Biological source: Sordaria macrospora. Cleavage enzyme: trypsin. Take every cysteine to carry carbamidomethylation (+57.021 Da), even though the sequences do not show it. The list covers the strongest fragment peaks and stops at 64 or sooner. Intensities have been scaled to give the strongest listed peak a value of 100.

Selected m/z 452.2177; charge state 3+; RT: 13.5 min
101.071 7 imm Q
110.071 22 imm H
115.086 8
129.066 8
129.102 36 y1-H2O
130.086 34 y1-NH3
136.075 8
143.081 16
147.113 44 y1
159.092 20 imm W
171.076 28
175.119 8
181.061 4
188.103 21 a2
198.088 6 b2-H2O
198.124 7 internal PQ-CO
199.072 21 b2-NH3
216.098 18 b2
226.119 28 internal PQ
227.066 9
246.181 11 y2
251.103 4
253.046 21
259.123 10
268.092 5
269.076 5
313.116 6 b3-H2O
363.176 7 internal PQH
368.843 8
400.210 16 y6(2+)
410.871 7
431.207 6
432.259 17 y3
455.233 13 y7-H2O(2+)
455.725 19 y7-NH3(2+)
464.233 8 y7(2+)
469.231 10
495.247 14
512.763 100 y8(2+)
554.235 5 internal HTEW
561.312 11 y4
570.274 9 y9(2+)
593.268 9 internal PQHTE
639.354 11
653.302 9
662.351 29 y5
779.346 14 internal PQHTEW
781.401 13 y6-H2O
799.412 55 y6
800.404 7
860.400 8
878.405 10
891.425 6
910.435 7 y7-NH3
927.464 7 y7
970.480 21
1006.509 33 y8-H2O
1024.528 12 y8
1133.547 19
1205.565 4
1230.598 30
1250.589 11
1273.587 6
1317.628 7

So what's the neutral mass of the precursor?
Mass (neutral) 1353.631 Da, computed as (m/z − 1.00728) × 3.

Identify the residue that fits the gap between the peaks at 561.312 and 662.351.
The match is threonine (T): gap 101.039, residue mass 101.048.

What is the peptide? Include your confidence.
NTDPQHTEWVK (high, 99%)

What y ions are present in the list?
y1, y2, y3, y4, y5, y6, y7, y8 and y9.

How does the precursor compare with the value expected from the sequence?
The error is 0.0 ppm relative to the theoretical m/z of 452.2177.

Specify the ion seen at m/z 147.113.
m/z 147.113 is identified as y1, representing the last residue (K), charge 1+.